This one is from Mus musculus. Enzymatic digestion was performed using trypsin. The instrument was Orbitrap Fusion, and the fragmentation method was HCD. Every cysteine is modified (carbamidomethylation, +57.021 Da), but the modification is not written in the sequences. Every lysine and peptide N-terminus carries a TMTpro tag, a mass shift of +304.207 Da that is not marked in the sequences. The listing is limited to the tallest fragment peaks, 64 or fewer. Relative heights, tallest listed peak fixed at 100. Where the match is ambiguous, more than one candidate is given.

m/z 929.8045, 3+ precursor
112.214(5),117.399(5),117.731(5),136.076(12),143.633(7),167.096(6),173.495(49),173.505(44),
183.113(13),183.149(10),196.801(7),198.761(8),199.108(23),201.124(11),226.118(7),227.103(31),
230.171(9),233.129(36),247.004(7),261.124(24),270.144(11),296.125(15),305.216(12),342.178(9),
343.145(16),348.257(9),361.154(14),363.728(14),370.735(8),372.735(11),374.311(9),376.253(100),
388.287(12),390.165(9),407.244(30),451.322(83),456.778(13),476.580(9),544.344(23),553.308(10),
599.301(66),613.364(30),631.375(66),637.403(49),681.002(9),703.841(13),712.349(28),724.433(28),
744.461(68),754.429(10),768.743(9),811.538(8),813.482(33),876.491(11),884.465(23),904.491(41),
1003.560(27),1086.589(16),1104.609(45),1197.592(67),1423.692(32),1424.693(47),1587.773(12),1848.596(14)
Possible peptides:
1) APASLCVTPYPEPSECSWK, 99%
Modifications: only the fixed ones
Monoisotopic mass: 2786.3905 Da
Matched intensity: 72%
Cleavages seen: 13 of 18
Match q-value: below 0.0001
Protein: Valine--tRNA ligase (Vars1, Q9Z1Q9)
Protein positions: 1081-1099
Annotated peaks: 376.253 (b(1)); 451.322 (y(1)); 744.461 (b(5)); 1197.592 (y(7)); 631.375 (b(4)); 599.301 (y(7)++); 637.403 (y(2)); 1424.693 (y(9) isotope); 1104.609 (b(8)); 904.491 (b(6)); 233.129 (internal PY-CO); 1423.692 (y(9)); 227.103 (internal PE); 613.364 (b(4)-H2O); 724.433 (y(3)); 712.349 (y(9)++); 1003.560 (b(7)); 261.124 (internal PY); 884.465 (y(4)); 199.108 (internal TP); 544.344 (b(3)); 343.145 (internal SLC-H2O); 1086.589 (b(8)-H2O); 361.154 (internal SLC); 703.841 (y(9)-NH3++); 183.113 (internal SL-H2O); 305.216 (whole tag); 136.076 (Imm-Y); 201.124 (internal SL); 876.491 (a(6)); 348.257 (a(1)); 390.165 (internal YPE)